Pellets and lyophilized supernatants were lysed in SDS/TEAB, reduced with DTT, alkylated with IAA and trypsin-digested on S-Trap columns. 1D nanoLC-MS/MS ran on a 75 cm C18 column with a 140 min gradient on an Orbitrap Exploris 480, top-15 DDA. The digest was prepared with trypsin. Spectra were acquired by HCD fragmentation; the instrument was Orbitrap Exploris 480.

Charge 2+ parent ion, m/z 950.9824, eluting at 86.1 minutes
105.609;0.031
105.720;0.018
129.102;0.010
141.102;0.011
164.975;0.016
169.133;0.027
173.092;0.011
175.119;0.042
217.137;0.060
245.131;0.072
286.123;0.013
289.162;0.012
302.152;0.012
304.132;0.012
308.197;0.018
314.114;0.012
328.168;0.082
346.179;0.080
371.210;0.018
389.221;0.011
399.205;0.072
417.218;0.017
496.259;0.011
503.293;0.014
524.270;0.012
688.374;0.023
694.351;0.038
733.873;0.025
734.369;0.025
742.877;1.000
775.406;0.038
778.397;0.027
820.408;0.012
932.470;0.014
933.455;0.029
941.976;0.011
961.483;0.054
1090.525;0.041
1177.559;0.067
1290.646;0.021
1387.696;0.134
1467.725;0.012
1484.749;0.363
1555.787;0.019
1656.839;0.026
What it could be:
1. LMTAPPLSEWSGQTLNR [99%]
Mods: none | Calculated monoisotopic mass: 1899.9513 Da | Precursor error: -0.5 ppm | Matched intensity: 93% | Bonds covered: 13 of 16 | Observed mass: 1899.950 Da
Labelled peaks: 175.119 is y1; 289.162 is y2; 503.293 is y4; 688.374 is y6; 775.406 is y7; 961.483 is y8; 1090.525 is y9; 1177.559 is y10; 1290.646 is y11; 1387.696 is y12; 694.351 is y12++; 1484.749 is y13; 742.877 is y13++; 1555.787 is y14; 778.397 is y14++; 1656.839 is y15; 245.131 is b2; 346.179 is b3; 417.218 is b4; 1467.725 is y13-NH3; 733.873 is y13-H2O++; 734.369 is y13-NH3++; 820.408 is y15-NH3++; 328.168 is b3-H2O; 399.205 is b4-H2O; 496.259 is b5-H2O; 217.137 is a2; 389.221 is a4; 941.976 is p-H2O++; 173.092 is int TA; 286.123 is int MTA-H2O; 304.132 is int MTA; 308.197 is int PPL; 524.270 is int PPLSE